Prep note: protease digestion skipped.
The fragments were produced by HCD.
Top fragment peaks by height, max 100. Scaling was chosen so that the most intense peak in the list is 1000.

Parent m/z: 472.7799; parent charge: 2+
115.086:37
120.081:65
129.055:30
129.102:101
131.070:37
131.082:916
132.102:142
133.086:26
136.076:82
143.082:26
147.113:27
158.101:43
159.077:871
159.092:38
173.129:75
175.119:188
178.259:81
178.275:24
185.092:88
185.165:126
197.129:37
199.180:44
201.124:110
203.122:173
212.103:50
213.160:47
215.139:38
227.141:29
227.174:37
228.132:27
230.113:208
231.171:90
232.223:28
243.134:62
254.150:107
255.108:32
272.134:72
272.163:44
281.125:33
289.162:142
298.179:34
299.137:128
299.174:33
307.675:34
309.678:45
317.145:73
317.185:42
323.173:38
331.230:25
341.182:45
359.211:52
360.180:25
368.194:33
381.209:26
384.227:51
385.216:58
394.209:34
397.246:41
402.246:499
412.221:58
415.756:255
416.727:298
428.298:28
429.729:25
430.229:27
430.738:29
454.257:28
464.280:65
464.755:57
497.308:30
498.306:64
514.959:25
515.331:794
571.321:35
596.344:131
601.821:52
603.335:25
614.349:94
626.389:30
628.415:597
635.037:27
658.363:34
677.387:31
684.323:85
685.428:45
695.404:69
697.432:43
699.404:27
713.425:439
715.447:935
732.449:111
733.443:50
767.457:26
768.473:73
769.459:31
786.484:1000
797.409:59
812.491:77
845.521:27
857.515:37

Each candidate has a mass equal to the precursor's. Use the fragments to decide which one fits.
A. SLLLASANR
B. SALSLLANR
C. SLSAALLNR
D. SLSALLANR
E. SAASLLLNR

E; SAASLLLNR.

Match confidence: high
Peak identities: 115.086 -> int. AA-CO, 131.082 -> a2, 143.082 -> int. AA, 159.077 -> b2, 173.129 -> int. SL-CO, 175.119 -> y1, 199.180 -> int. LL-CO, 201.124 -> int. SL, 212.103 -> b3-H2O, 227.174 -> int. LL, 230.113 -> b3, 272.134 -> y2-NH3, 289.162 -> y2, 299.137 -> b4-H2O, 317.145 -> b4, 385.216 -> y3-NH3, 402.246 -> y3, 412.221 -> b5-H2O, 430.229 -> b5, 498.306 -> y4-NH3, 515.331 -> y4, 628.415 -> y5, 697.432 -> y6-H2O, 715.447 -> y6, 768.473 -> y7-H2O, 769.459 -> y7-NH3, 786.484 -> y7, 857.515 -> y8